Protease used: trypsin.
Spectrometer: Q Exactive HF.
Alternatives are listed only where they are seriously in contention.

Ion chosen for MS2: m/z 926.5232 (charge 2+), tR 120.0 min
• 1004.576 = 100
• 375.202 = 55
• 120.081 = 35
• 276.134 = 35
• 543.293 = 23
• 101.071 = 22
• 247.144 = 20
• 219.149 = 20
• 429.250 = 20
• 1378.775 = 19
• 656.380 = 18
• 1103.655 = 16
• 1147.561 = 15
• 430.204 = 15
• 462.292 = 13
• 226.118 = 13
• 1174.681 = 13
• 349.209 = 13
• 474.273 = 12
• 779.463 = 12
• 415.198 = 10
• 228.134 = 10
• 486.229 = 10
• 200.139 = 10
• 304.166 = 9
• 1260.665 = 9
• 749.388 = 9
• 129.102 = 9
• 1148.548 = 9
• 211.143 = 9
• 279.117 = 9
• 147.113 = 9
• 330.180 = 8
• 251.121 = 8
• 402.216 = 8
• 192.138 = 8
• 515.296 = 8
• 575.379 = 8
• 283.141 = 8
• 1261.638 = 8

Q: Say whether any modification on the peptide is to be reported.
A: None to report.

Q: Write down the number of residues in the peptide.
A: A total of 17 residues.

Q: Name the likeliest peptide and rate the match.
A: {"VFQVGFAVPQGFIITTK": 0.99}

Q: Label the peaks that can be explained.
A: 101.071 is immonium Q; 120.081 is immonium F; 129.102 is y1-H2O; 147.113 is y1; 200.139 is int(QV-CO); 219.149 is a2; 226.118 is int(PQ); 228.134 is int(QV); 247.144 is b2; 276.134 is int(FQ); 283.141 is int(PQG); 304.166 is int(VGF); 349.209 is y3; 375.202 is b3; 462.292 is y4; 474.273 is b4; 543.293 is int(PQGFI); 575.379 is y5; 656.380 is int(PQGFII); 749.388 is b7; 779.463 is y7; 1004.576 is y9; 1103.655 is y10; 1174.681 is y11; 1378.775 is y13

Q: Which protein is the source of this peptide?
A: Phosphoenolpyruvate synthase/pyruvate phosphate dikinase (HCBAA847_0400, A0AAI8QG70), residues 27 to 43.

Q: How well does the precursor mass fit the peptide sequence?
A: The m/z calculates to 926.5220, so the error is +1.3 ppm.